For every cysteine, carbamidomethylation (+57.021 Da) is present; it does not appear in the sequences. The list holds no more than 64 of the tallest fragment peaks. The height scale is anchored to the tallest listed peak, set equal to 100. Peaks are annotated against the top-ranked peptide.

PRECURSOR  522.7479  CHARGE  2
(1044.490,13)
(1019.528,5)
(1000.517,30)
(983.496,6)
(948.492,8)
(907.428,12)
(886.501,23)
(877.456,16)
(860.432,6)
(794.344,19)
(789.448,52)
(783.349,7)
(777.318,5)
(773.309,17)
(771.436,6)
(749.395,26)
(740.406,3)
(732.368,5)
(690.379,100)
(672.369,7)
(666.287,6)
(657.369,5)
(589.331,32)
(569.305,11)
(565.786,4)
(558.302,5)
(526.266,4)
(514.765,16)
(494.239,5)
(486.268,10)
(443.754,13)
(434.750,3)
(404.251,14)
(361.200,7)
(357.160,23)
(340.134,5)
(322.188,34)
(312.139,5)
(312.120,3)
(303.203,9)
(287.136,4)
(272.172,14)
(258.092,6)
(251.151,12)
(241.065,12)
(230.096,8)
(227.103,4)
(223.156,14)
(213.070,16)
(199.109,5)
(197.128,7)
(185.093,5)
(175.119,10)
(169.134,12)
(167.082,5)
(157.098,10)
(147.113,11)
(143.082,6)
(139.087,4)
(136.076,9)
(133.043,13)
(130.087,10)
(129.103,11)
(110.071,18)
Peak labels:
mz,ion
175.119,y1
322.188,y2
494.239,y4
666.287,y6
794.344,y7
907.428,y8
251.151,b2
777.318,y7-NH3
361.200,b3-H2O
223.156,a2
1044.490,p
110.071,Imm-H
Interpretation: HLQGDGDFR - confident, 99%
Mods: none
Chemical formula: C44H65N15O15
Backbone bonds with an ion: 6 of 8
Precursor neutral mass: 1043.481 Da
Order not shown by the fragments: G4-D5, G6-D7

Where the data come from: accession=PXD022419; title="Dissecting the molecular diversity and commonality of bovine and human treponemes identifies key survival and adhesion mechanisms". Sample details: organism: Treponema phagedenis; material: cell pellet. Digestion was done with trypsin. Instrument of acquisition: Q Exactive.